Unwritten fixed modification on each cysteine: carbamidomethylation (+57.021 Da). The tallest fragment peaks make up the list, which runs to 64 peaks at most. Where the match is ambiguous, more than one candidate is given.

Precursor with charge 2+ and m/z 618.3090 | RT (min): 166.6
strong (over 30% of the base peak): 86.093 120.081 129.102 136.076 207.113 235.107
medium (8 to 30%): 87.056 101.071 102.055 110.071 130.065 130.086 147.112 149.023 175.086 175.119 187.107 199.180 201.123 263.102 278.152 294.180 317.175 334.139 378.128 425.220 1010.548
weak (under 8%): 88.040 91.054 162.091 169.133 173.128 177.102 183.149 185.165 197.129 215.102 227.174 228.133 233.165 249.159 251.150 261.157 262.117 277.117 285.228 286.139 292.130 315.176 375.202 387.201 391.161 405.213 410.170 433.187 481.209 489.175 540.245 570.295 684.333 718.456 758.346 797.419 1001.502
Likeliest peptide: SFGFLNFEFK
Confidence in the match: 99%
Backbone bonds with an ion: 7 of 9; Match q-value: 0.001; Protein match: Voltage-dependent anion-selective channel,putative (G4M1U8); Neutral mass: 1234.603 Da
Assignments: imm(N) 87.056; imm(E) 102.055; imm(F) 120.081; y1-H2O+ 129.102; y1-NH3+ 130.086; y1+ 147.112; a2+ 207.113; b2+ 235.107; b3+ 292.130; y2+ 294.180; FLN internal 375.202; NFE internal 391.161; y3-H2O+ 405.213; y4+ 570.295; y5+ 684.333; y6+ 797.419; y8+ 1001.502

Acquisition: The sample was sourced from Schistosoma mansoni. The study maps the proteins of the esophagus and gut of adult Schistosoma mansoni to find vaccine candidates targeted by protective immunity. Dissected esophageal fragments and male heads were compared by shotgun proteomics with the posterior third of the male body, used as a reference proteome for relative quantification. Sample details: material: male head; time: adult, 45 days after mouse infection; sex: male. For digestion, trypsin was used.